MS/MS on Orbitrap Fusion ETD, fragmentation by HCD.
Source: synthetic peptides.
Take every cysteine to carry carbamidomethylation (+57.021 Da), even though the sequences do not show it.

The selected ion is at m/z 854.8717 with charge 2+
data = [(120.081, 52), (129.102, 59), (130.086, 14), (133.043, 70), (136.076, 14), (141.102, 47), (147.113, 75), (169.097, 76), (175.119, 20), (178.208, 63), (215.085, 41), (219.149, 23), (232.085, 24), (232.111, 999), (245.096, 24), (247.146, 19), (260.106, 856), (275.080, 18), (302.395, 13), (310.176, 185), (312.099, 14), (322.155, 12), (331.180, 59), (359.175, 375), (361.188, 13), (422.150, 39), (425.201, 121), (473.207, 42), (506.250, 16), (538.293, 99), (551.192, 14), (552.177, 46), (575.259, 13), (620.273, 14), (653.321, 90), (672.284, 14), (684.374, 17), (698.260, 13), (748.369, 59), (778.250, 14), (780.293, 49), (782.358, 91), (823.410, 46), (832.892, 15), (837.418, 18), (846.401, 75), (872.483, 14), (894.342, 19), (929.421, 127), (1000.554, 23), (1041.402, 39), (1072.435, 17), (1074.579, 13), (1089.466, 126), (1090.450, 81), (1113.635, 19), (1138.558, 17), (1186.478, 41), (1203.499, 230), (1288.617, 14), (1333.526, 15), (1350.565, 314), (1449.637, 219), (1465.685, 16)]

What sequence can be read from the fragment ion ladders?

The uncharged mass of the precursor at m/z 854.8717 (2+) is 1707.729 Da.

y ions read from the C-terminal end; the starting point is water plus a proton (19.018):
y1 147.113: +128.095 = K
y2 310.176: +163.063 = Y
y3 425.201: +115.025 = D
y4 538.293: +113.092 = L/I
y5 653.321: +115.028 = D
y6 782.358: +129.037 = E
y7 929.421: +147.063 = F
y8 1089.466: +160.045 = C(+57.02)
y9 1203.499: +114.033 = N
y10 1350.565: +147.066 = F
y11 1449.637: +99.072 = V
Gap from the last y ion to MH+: 259.10 = a gap consistent with C(+57.02) + V, or M + Q

b series | from N-terminus | start H+ (1.007):
b2 260.106: +259.099 = a gap consistent with C(+57.02) + V, or M + Q
b3 359.175: +99.069 = V
b4 506.250: +147.075 = F
b5 620.273: +114.023 = N

Sequence with mass gaps: [259.099]VFNCFEDLDYK. L = Leu or Ile.

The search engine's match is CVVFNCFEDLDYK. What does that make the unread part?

259.099 = C[+57.0215]V (calculated 259.099)
The whole peptide comes to 1707.727 Da, against 1707.729 measured.

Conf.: 0.99
Peak assignments: y1 (147.113) | y2 (310.176) | y3 (425.201) | y4 (538.293) | y5 (653.321) | y6 (782.358) | y7 (929.421) | y8 (1089.466) | y9 (1203.499) | y10 (1350.565) | y11 (1449.637) | b2 (260.106) | b3 (359.175) | b4 (506.250) | b5 (620.273) | y1-H2O (129.102) | y1-NH3 (130.086) | y8-NH3 (1072.435) | y9-NH3 (1186.478) | y10-NH3 (1333.526) | a1 (133.043) | a2 (232.111) | a3 (331.180) | int(VF-CO) (219.149) | int(VF) (247.146) | int(NC) (275.080) | int(VFN) (361.188) | int(FNC) (422.150) | int(NCFE) (551.192) | int(CFED) (552.177) | immonium F (120.081) | immonium Y (136.076)